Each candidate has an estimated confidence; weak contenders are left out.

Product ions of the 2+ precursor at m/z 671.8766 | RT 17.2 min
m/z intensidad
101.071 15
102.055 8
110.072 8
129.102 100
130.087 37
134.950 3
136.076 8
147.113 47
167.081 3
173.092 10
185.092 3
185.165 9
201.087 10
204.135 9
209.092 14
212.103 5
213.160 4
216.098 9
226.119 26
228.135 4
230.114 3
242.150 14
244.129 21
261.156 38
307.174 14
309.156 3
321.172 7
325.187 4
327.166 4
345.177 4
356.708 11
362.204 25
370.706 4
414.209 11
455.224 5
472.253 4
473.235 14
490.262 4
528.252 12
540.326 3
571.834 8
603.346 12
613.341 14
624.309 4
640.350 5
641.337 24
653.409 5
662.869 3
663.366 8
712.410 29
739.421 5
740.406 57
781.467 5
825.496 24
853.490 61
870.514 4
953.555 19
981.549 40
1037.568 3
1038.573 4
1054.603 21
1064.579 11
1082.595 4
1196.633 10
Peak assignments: y1 at 147.113, y2 at 261.156, y3 at 362.204, y4 at 490.262, y5 at 603.346, y10^2 at 571.834, b2 at 201.087, b4 at 414.209, b5 at 528.252, b6 at 641.337, b6^2 at 321.172, b7 at 740.406, b7^2 at 370.706, b8 at 853.490, b9 at 981.549, b10 at 1082.595, b11 at 1196.633, y1-H2O at 129.102, y1-NH3 at 130.087, y2-NH3 at 244.129, y3-NH3 at 345.177, y4-H2O at 472.253, y4-NH3 at 473.235, b6-NH3 at 624.309, b10-H2O at 1064.579, a2 at 173.092, a3 at 230.114, a6 at 613.341, a7 at 712.410, a8 at 825.496, a9 at 953.555, a10 at 1054.603, prec-H2O^2 at 662.869, prec-NH3^2 at 663.366, int(IV-CO) at 185.165, int(IV) at 213.160, int(TN) at 216.098, int(NI) at 228.135, int(LQ) at 242.150, imm(Q) at 101.071, imm(E) at 102.055
ID: AEGRNIVLQTNK (prob. 0.99)
Mods: none | Elemental formula: C56H99N19O19 | Precursor mass error: +1.6 ppm | Matched intensity: 83% | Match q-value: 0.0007 | Protein's organism: Mus musculus | Specificity: one end was not made by the enzyme | Residues whose order the peaks leave open: A1-E2, G3-R4

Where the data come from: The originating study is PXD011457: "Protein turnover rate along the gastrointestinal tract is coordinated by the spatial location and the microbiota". Source organism: Mus musculus. Sample details: treatment: germ-free. Proteins were digested with trypsin. For these spectra the fragmentation method was HCD.